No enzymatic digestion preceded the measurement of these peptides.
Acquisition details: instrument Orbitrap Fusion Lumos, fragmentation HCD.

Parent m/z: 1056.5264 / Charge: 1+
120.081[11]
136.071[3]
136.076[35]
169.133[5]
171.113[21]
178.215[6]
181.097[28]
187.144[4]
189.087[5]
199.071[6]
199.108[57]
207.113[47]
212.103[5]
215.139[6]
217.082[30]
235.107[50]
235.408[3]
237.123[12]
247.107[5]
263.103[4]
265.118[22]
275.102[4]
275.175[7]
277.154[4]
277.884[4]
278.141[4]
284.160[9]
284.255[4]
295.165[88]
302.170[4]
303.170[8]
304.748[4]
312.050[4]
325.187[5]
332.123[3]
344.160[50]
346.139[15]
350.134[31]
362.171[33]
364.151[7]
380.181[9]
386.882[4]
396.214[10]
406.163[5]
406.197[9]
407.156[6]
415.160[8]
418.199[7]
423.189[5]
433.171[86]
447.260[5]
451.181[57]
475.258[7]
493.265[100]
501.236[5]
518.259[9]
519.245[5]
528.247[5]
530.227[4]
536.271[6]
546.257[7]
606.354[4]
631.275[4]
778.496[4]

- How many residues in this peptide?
  Peptide length = 9 residues.

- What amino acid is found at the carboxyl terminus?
  Leucine or isoleucine, L/I.

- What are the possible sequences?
  SFDTIPTYL (very high)

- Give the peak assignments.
  120.081 = imm(F), 136.076 = imm(Y), 171.113 = internal PT-CO, 181.097 = internal PT-H2O, 187.144 = internal TI-CO, 189.087 = internal DT-CO, 199.071 = internal DT-H2O, 199.108 = internal PT, 207.113 = a_2, 215.139 = internal TI, 217.082 = internal DT, 235.107 = b_2, 237.123 = internal TY-CO, 247.107 = internal TY-H2O, 263.103 = internal FD, 265.118 = internal TY, 277.154 = y_2-H2O, 295.165 = y_2, 344.160 = internal PTY-H2O, 346.139 = internal FDT-H2O, 350.134 = b_3, 362.171 = internal PTY, 364.151 = internal FDT, 396.214 = y_3, 423.189 = a_4, 433.171 = b_4-H2O, 451.181 = b_4, 475.258 = y_4-H2O, 493.265 = y_4, 546.257 = b_5-H2O, 606.354 = y_5

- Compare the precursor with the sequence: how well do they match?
  With a calculated m/z of 1056.5248, the error comes to +1.5 ppm.